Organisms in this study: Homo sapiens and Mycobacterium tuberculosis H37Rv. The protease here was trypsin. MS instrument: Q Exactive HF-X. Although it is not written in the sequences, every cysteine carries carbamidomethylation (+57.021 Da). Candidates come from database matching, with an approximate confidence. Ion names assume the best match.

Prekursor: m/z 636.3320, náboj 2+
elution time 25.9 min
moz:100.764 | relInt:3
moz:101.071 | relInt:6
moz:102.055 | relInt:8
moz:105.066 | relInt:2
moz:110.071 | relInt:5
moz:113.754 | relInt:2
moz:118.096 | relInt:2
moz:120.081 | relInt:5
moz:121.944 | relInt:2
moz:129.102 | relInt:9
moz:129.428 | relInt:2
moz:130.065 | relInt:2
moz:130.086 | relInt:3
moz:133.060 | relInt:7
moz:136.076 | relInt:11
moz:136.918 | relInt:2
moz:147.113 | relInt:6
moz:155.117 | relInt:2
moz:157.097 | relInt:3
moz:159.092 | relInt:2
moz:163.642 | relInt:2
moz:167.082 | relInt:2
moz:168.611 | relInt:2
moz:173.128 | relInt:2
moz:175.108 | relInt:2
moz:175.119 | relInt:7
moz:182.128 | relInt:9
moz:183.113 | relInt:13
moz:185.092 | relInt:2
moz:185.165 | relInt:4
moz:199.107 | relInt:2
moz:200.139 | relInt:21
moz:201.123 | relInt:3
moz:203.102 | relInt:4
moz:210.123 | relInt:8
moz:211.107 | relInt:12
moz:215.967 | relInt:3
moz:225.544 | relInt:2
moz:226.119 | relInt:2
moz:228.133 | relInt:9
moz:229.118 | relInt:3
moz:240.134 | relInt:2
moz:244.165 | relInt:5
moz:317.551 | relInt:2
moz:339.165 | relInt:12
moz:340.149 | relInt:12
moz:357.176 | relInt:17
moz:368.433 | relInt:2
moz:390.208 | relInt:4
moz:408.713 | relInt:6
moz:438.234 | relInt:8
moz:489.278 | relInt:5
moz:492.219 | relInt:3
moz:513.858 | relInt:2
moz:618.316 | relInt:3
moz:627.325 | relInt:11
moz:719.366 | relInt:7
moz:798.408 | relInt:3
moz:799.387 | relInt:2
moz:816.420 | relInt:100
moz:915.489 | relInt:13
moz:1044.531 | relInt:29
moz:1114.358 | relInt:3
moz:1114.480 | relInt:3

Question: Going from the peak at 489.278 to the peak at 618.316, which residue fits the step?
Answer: For a gap of 129.038, the match is glutamate (E), with residue mass 129.043.

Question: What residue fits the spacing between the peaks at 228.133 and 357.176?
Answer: The match is glutamate (E): gap 129.043, residue mass 129.043.

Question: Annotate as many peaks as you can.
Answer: 175.119 [y1 +R] | 390.208 [y3 +SQ] | 489.278 [y4 +V] | 618.316 [y5 +E] | 719.366 [y6 +T] | 816.420 [y7 +P] | 408.713 [y7^2] | 915.489 [y8 +V] | 1044.531 [y9 +E] | 228.133 [b2 +QV] | 357.176 [b3 +E] | 798.408 [y7-18] | 799.387 [y7-17] | 210.123 [b2-18] | 211.107 [b2-17] | 339.165 [b3-18] | 340.149 [b3-17] | 438.234 [b4-18] | 101.071 [a1] | 200.139 [a2] | 627.325 [p-18^2] | 199.107 [int PT] | 201.123 [int VE-28] | 229.118 [int VE] | 102.055 [imm(E)]

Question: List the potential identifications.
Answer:
* QVEVPTEVSQR (confidence 99%)